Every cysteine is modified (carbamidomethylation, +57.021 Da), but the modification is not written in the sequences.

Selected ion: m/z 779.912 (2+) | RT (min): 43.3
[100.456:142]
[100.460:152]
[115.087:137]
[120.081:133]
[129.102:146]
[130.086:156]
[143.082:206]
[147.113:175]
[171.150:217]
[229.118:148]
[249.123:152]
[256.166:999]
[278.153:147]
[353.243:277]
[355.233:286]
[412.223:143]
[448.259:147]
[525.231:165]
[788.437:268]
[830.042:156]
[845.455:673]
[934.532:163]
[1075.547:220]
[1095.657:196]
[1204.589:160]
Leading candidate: [Carbamyl]-VLVETEGP[Oxidation]AGVAVMK
Reliability: 0.60
Runners-up: [Carbamyl]-VLVETEGPAGVAVM[Oxidation]K 0.25
Species: Mus musculus
Neutral mass: 1557.809 Da
What each peak is, assuming the first:
[100.456:142] <?>
[100.460:152] <?>
[115.087:137] <a1>
[120.081:133] <?>
[129.102:146] <y1-18>
[130.086:156] <y1-17>
[143.082:206] <b1>
[147.113:175] <y1>
[171.150:217] <?>
[229.118:148] <internal-VE>
[249.123:152] <?>
[256.166:999] <b2>
[278.153:147] <y2>
[353.243:277] <?>
[355.233:286] <b3>
[412.223:143] <internal-P[Oxidation]AGVA>
[448.259:147] <y4>
[525.231:165] <?>
[788.437:268] <y8>
[830.042:156] <?>
[845.455:673] <y9>
[934.532:163] <?>
[1075.547:220] <y11>
[1095.657:196] <?>
[1204.589:160] <y12>

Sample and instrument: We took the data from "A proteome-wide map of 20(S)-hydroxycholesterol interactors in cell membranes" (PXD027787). Taxon: Mus musculus. Sample conditions: strain: NIH3T3; material: cell lysate; extract: biotinylated 20(S)-hydroxycholesterol probe pulldown. The peptides result from digestion with trypsin. Dissociation method: HCD.